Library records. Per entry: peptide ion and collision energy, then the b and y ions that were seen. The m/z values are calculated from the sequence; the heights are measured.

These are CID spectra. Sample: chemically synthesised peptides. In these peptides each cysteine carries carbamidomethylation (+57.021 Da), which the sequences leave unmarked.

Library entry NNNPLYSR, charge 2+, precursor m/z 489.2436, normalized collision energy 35
[
{175.119, 0.030} [y1]
{229.093, 0.510} [b2]
{262.151, 0.180} [y2]
{318.179, 0.010} [y5^2+]
{343.136, 0.230} [b3]
{375.201, 0.060} [y6^2+]
{425.214, 0.210} [y3]
{432.222, 0.080} [y7^2+]
{440.189, 0.020} [b4]
{538.298, 0.040} [y4]
{553.273, 0.070} [b5]
{635.351, 1.000} [y5]
{716.336, 0.090} [b6]
{749.394, 0.470} [y6]
{803.368, 0.030} [b7]
]

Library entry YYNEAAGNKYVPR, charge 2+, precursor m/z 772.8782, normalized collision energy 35
[
{272.172, 0.340} [y2]
{327.134, 0.070} [b2]
{371.240, 0.220} [y3]
{388.724, 0.010} [y6^2+]
{417.235, 0.040} [y7^2+]
{441.177, 0.090} [b3]
{488.272, 0.100} [y9^2+]
{506.230, 0.010} [b9^2+]
{534.303, 0.380} [y4]
{552.793, 0.140} [y10^2+]
{570.219, 0.110} [b4]
{587.762, 0.020} [b10^2+]
{609.815, 0.880} [y11^2+]
{637.296, 0.040} [b11^2+]
{641.257, 0.110} [b5]
{662.398, 0.220} [y5]
{685.822, 0.060} [b12^2+]
{691.347, 0.290} [y12^2+]
{712.294, 0.140} [b6]
{833.463, 0.980} [y7]
{883.358, 0.060} [b8]
{904.500, 1.000} [y8]
{975.537, 0.800} [y9]
{1011.453, 0.040} [b9]
{1104.580, 0.250} [y10]
{1174.516, 0.170} [b10]
{1218.623, 0.300} [y11]
{1273.585, 0.450} [b11]
{1370.638, 0.070} [b12]
]

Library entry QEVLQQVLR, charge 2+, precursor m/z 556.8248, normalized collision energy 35
[
{175.119, 0.180} [y1]
{258.108, 0.120} [b2]
{288.203, 0.450} [y2]
{322.198, 0.040} [y5^2+]
{357.177, 0.150} [b3]
{378.740, 0.230} [y6^2+]
{387.271, 0.380} [y3]
{428.274, 0.210} [y7^2+]
{470.261, 0.100} [b4]
{515.330, 1.000} [y4]
{598.320, 0.060} [b5]
{643.389, 0.960} [y5]
{726.378, 0.030} [b6]
{756.473, 0.540} [y6]
{825.446, 0.060} [b7]
{855.541, 0.380} [y7]
{938.531, 0.080} [b8]
]

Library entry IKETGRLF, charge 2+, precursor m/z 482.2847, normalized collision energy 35
[
{166.086, 0.070} [y1]
{242.186, 0.170} [b2]
{279.170, 0.270} [y2]
{371.229, 0.120} [b3]
{399.745, 0.160} [b7^2+]
{425.743, 0.420} [y7^2+]
{435.271, 0.010} [y3]
{492.293, 0.070} [y4]
{593.341, 0.240} [y5]
{685.399, 0.020} [b6]
{722.383, 1.000} [y6]
{798.483, 0.080} [b7]
{850.478, 0.010} [y7]
]